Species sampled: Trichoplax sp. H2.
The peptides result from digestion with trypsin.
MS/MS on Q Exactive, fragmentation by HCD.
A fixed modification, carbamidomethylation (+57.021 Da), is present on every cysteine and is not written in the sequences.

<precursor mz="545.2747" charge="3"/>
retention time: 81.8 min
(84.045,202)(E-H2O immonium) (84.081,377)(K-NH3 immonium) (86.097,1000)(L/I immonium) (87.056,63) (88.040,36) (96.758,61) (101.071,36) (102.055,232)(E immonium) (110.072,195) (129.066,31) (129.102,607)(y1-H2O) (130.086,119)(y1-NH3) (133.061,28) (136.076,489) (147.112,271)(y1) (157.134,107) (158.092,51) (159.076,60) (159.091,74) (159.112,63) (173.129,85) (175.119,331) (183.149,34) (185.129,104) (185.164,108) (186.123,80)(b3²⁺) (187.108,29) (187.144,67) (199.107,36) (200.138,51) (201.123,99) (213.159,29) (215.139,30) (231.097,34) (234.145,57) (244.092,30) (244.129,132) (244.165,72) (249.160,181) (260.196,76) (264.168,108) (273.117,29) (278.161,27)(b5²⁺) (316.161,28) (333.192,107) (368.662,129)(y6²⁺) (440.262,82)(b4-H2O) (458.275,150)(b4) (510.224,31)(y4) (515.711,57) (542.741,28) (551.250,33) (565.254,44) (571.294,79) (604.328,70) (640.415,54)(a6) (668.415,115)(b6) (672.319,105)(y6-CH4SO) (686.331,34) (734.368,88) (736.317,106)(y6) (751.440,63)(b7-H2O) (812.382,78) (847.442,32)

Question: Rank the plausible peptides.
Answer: {"RITSPLTEPESM(+15.99)EK": "98%"}

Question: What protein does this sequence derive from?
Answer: Proteasome subunit alpha type (TRIADDRAFT_19919, B3RIP1, Trichoplax adhaerens), residues 53 to 66.